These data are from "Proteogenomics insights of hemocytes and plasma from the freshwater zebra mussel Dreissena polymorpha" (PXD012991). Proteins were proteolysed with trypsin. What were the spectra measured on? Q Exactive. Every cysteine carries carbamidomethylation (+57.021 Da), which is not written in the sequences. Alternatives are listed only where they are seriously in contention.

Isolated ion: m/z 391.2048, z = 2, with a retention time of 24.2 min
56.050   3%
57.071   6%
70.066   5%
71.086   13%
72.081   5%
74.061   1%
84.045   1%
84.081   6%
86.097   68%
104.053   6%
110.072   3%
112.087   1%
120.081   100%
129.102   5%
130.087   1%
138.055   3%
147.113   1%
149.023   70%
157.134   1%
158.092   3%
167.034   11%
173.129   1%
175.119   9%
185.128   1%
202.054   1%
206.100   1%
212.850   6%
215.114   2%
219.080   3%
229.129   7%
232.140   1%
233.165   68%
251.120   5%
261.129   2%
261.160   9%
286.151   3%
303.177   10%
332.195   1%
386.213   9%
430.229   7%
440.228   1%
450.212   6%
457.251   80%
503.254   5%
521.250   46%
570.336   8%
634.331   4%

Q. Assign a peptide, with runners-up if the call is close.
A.
- FIAM(ox)AGR (prob. 99%)

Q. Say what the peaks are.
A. y1 (175.119) | y2 (232.140) | y3 (303.177) | y4 (450.212) | y5 (521.250) | y5^2 (261.129) | y6 (634.331) | b2 (261.160) | b3 (332.195) | y1-NH3 (158.092) | y2-NH3 (215.114) | y3-NH3 (286.151) | y4-CH4SO (386.213) | y5-CH4SO (457.251) | y5-CH4SO^2 (229.129) | y6-CH4SO (570.336) | a2 (233.165) | IA-CO internal (157.134) | IA internal (185.128) | AM(ox) internal (219.080) | imm(L/I) (86.097) | imm(M) (104.053) | imm(R-NH3) (112.087) | imm(F) (120.081)

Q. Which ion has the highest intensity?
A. What appears at m/z 120.081 is imm(F), namely the immonium ion of phenylalanine.